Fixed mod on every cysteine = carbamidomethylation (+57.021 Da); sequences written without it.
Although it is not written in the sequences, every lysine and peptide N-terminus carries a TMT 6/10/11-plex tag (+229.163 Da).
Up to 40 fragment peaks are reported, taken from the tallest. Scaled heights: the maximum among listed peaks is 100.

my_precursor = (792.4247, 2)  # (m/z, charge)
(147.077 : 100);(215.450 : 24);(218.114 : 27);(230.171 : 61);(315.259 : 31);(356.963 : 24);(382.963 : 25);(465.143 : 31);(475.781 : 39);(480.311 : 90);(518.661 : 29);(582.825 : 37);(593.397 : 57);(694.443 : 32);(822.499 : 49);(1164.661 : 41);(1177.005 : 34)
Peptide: IHLTQQVDMAAQ
How sure: confident, 99%
Mods: only the fixed ones
Chemical formula: C65[13C]4H115N18[15N]O21S
Error: +0.5 ppm
Cleavages seen: 8 of 11
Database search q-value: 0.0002
Taxon: Homo sapiens
Precursor neutral mass: 1582.835 Da
Residues whose order the peaks leave open: I1-H2, V7-D8, M9-A10
Interpreted peaks: y(1) +Q 147.08; y(2) +A 218.11; b(2) +IH 480.31; b(3) +L 593.40; b(4) +T 694.44; b(5) +Q 822.50; b(6)(2+) +Q 475.78; b(8) +VD 1164.66; b(8)(2+) 582.83; a(1) 315.26; intact tag 230.17

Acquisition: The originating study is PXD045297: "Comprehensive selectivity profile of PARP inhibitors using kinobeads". Source species: Homo sapiens. Proteolytic enzyme: trypsin.